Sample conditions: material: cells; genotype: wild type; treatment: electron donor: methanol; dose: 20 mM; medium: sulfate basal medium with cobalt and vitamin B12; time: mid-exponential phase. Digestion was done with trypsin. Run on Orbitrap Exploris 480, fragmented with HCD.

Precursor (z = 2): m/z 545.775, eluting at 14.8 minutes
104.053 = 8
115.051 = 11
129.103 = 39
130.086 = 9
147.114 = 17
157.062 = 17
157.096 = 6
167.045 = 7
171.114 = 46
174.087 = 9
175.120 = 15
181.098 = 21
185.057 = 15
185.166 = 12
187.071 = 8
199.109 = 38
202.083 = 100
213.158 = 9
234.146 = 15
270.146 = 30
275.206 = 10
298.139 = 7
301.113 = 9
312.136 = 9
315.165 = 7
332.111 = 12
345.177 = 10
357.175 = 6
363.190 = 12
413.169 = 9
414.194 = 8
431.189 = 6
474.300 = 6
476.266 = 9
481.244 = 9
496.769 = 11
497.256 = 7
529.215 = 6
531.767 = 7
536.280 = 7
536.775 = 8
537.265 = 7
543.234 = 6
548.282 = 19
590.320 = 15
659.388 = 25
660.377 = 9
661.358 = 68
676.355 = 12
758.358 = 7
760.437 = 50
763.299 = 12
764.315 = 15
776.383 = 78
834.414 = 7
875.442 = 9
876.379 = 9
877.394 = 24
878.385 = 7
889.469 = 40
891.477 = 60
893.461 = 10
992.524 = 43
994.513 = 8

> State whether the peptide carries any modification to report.
None to report.

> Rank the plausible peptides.
SNIDANLESK
Match probability: 0.99

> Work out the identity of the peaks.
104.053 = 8 [?]
115.051 = 11 [?]
129.103 = 39 [y1-H2O]
130.086 = 9 [y1-NH3]
147.114 = 17 [y1]
157.062 = 17 [?]
157.096 = 6 [?]
167.045 = 7 [?]
171.114 = 46 [?]
174.087 = 9 [a2]
175.120 = 15 [?]
181.098 = 21 [?]
185.057 = 15 [b2-NH3]
185.166 = 12 [?]
187.071 = 8 [?]
199.109 = 38 [?]
202.083 = 100 [b2]
213.158 = 9 [?]
234.146 = 15 [y2]
270.146 = 30 [?]
275.206 = 10 [?]
298.139 = 7 [b3-NH3]
301.113 = 9 [?]
312.136 = 9 [?]
315.165 = 7 [b3]
332.111 = 12 [?]
345.177 = 10 [y3-H2O]
357.175 = 6 [?]
363.190 = 12 [y3]
413.169 = 9 [b4-NH3]
414.194 = 8 [?]
431.189 = 6 [?]
474.300 = 6 [?]
476.266 = 9 [?]
481.244 = 9 [?]
496.769 = 11 [?]
497.256 = 7 [?]
529.215 = 6 [?]
531.767 = 7 [?]
536.280 = 7 [?]
536.775 = 8 [precursor-H2O++]
537.265 = 7 [precursor-NH3++]
543.234 = 6 [?]
548.282 = 19 [?]
590.320 = 15 [y5]
659.388 = 25 [?]
660.377 = 9 [?]
661.358 = 68 [y6]
676.355 = 12 [?]
758.358 = 7 [?]
760.437 = 50 [?]
763.299 = 12 [?]
764.315 = 15 [?]
776.383 = 78 [y7]
834.414 = 7 [?]
875.442 = 9 [?]
876.379 = 9 [?]
877.394 = 24 [?]
878.385 = 7 [?]
889.469 = 40 [y8]
891.477 = 60 [?]
893.461 = 10 [?]
992.524 = 43 [?]
994.513 = 8 [?]

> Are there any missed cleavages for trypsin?
It has none.

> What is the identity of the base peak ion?
The peak at m/z 202.083 is assigned to b2, which represents the first 2 residues (SN), charge 1+.

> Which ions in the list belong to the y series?
y1, y2, y3, y5, y6, y7 and y8.